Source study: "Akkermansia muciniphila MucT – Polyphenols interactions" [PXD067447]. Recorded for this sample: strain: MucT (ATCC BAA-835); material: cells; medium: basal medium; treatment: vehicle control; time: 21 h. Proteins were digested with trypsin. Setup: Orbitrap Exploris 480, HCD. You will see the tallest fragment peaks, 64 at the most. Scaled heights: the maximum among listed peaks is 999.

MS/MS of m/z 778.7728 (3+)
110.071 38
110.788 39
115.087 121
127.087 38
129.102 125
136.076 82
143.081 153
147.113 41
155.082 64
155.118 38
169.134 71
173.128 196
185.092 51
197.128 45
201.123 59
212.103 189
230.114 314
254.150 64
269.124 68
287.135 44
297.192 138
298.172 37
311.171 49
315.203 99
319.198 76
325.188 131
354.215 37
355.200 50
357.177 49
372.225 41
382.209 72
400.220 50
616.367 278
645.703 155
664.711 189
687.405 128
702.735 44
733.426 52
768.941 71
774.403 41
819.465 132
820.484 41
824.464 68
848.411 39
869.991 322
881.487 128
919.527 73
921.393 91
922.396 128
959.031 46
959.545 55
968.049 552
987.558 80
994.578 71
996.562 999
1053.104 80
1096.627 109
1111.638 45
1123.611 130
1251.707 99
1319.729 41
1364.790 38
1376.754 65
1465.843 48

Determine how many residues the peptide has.
Peptide length = 24 residues.

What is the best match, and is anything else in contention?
{"AASIGPVTTATLKELGHAPSITAK": 0.99}

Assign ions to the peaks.
996.562 → y20^2
968.049 → y19^2
869.991 → y17^2
230.114 → b3
616.367 → y6
212.103 → b3-18
143.081 → b2
819.465 → y16^2
325.188 → b4-18
1123.611 → y11
687.405 → y7
881.487 → y9
129.102 → y1-18
115.087 → a2
1096.627 → y22^2
1251.707 → y12
1053.104 → y21^2
987.558 → y20-18^2
319.198 → y3
919.527 → y18^2
382.209 → b5-18
768.941 → y15^2
169.134 → internal-PV-28
994.578 → y10
824.464 → y8
254.150 → internal-GPV
155.082 → internal-GP
201.123 → y2-17
959.545 → y19-17^2
733.426 → y14^2
185.092 → internal-PS
400.220 → b5
355.200 → internal-SIGP
1465.843 → y14
197.128 → internal-PV
372.225 → a5
147.113 → y1
110.071 → H immonium
1364.790 → y13
127.087 → internal-GP-28